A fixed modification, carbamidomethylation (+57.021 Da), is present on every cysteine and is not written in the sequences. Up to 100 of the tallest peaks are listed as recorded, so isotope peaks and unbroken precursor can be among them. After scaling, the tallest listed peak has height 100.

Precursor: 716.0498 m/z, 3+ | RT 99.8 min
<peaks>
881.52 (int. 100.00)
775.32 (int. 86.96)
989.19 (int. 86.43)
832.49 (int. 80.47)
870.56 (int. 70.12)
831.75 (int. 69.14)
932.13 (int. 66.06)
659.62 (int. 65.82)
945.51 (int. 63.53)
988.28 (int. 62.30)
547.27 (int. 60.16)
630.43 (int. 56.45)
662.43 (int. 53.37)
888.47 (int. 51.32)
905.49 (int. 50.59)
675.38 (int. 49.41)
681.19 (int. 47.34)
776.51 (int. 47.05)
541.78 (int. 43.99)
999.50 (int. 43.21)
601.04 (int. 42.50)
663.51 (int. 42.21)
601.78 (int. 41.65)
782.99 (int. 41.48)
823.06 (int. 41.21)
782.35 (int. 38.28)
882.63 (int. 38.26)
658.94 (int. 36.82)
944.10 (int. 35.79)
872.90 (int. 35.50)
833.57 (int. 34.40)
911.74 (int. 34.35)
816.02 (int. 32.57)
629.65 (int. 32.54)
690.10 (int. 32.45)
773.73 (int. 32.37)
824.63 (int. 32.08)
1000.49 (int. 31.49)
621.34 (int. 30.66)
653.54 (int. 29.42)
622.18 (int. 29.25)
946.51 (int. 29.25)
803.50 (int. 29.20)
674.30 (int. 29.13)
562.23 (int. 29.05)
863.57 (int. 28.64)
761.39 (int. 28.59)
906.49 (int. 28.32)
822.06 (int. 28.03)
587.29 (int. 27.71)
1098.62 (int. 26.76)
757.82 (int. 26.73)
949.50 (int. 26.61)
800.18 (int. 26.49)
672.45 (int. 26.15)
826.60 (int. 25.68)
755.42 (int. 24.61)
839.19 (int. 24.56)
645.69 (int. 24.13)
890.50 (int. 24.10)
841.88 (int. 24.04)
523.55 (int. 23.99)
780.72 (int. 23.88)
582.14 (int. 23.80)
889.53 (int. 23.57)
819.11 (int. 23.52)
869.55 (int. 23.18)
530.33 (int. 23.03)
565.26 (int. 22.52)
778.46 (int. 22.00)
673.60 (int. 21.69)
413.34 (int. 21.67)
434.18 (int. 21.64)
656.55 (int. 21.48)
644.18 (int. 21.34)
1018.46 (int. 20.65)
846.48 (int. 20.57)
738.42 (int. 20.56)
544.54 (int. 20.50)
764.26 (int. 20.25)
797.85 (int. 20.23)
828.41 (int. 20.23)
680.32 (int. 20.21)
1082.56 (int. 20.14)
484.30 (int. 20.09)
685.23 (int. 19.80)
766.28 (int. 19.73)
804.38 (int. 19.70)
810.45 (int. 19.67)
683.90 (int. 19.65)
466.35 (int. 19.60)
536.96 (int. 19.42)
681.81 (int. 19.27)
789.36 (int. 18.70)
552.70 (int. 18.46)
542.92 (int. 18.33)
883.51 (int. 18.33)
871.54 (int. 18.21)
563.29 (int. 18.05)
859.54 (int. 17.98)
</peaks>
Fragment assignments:
y4	547.27
y5	662.43
y6	775.32
y7	888.47
y8	945.51
y9	1082.56
y9^2+	541.78
y13^2+	782.35
y14^2+	831.75
y15^2+	881.52
y16^2+	932.13
b5	484.30
b9	949.50
b11^2+	601.78
y6 isotope	776.51
y7 isotope	889.53
y8 isotope	946.51
Shortlist: {"AVLTVVK[Label:13C(6)15N(2)]DDDHGILDQFSR[Label:13C(6)15N(4)]": "near certain, 99%"}
Mods: a heavy SILAC label on K7 and a heavy SILAC label on R19
Elemental formula: C81[13C]12H150N20[15N]6O31
Calculated monoisotopic mass: 2145.1185 Da
Error: +4.2 ppm
Explained intensity: 25%
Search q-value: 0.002
Protein match: PALM2-AKAP2 fusion protein (PALM2AKAP2, Q9Y2D5)
Measured neutral mass: 2145.128 Da
Stretches of unproven order: A1-L3, K7-D9, Q16-R19

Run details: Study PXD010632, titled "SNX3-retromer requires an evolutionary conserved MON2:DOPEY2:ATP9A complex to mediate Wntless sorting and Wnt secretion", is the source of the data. The sample material stems from Homo sapiens. SILAC-labelled (light/medium/heavy) RPE-1 cells lysed in NP40 buffer; GFP nanotrap immunoisolation; pooled beads eluted in LDS buffer; SDS-PAGE separation; LC-MS/MS on LTQ Orbitrap Velos. Recorded for this sample: strain: RPE-1; material: cell lysate; extract: GFP nanotrap immunoprecipitation; silac channels: GFP (light), GFP-SNX3 (medium), GFP-SNX12 (heavy). Enzymatic digestion was performed using trypsin. Spectra were recorded on LTQ Orbitrap Velos using CID fragmentation. Fragment masses are of low resolution, good to about 0.5 m/z.